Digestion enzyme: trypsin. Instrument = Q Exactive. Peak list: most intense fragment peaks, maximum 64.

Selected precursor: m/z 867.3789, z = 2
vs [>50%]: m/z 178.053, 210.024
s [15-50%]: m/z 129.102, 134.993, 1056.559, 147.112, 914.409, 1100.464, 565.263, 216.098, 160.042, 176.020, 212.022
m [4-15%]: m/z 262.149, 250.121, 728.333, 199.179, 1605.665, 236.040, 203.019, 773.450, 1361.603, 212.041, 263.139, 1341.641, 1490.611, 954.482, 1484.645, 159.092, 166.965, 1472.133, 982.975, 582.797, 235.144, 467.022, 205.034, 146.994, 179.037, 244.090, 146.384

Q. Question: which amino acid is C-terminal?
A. Lysine (K).

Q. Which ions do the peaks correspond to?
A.
147.112,y1 +K
250.121,y2 +C
565.263,y5 +SEV
728.333,y6 +Y
914.409,y7 +W
1100.464,y9 +GE
1361.603,y11 +NF
1490.611,y12 +E
1605.665,y13 +D
1484.645,b12
129.102,y1-H2O
159.092,immonium W

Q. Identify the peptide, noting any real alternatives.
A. KDENFGEWYSEVCK (almost certain, 99%)

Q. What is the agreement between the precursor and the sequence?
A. Computed m/z 867.3774, giving +1.7 ppm error.

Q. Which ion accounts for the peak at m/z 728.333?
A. For m/z 728.333, the assignment is y6: the last 6 residues (YSEVCK), charge 1+.

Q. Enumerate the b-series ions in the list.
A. b12.

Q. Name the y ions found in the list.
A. y1, y2, y5, y6, y7, y9, y11, y12 and y13.